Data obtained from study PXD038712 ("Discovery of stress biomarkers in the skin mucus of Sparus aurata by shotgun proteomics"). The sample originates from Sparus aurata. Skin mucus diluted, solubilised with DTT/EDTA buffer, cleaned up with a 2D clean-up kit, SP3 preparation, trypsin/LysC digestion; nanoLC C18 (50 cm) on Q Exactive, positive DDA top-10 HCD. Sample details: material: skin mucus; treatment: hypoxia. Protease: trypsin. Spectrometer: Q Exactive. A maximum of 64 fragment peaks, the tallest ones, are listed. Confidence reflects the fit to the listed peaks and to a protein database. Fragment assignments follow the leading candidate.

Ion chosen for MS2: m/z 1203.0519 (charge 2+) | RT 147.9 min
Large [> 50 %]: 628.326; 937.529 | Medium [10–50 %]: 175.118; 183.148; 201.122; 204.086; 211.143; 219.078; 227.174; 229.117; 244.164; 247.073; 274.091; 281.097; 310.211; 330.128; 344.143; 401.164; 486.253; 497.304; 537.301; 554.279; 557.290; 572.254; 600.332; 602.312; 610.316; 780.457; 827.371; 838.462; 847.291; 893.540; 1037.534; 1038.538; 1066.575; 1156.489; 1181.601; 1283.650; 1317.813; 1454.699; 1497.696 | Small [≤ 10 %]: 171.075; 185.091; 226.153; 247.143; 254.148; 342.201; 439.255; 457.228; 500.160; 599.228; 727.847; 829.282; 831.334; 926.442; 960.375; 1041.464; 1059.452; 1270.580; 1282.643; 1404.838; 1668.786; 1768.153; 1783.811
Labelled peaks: 281.097 (y2 +MM), 486.253 (b4), 557.290 (b5 +A), 628.326 (b6 +A), 838.462 (b8 +PL), 937.529 (b9 +V), 1066.575 (b10 +E), 1181.601 (b11 +D), 1282.643 (b12 +T), 1454.699 (b14 +GD), 727.847 (b14^2+), 1668.786 (b16 +VD), 1783.811 (b17 +D), 211.143 (b2-NH3), 610.316 (b6-H2O), 600.332 (a6), 310.211 (PLV internal), 330.128 (EEA internal), 342.201 (LVE internal), 344.143 (VED internal), 401.164 (EEAA internal), 439.255 (PLVE internal), 457.228 (LVED internal), 554.279 (PLVED internal), 1283.650 (b12 isotope)
Candidates: {"KVEEAAPLVEDTGDVDDLLDMM": "90%"}
Modifications: none; Elemental formula: C101H165N23O40S2; Calculated monoisotopic mass: 2404.1026 Da; Explained intensity: 46%; Source protein: X-ray repair cross-complementing protein 5 (XRCC5, A0A671Z2U8); Location: 704-725; Taxon: Sparus aurata; Order taken from the database: K1-E4, P7-L8, G13-D14, V15-D16, L18-D20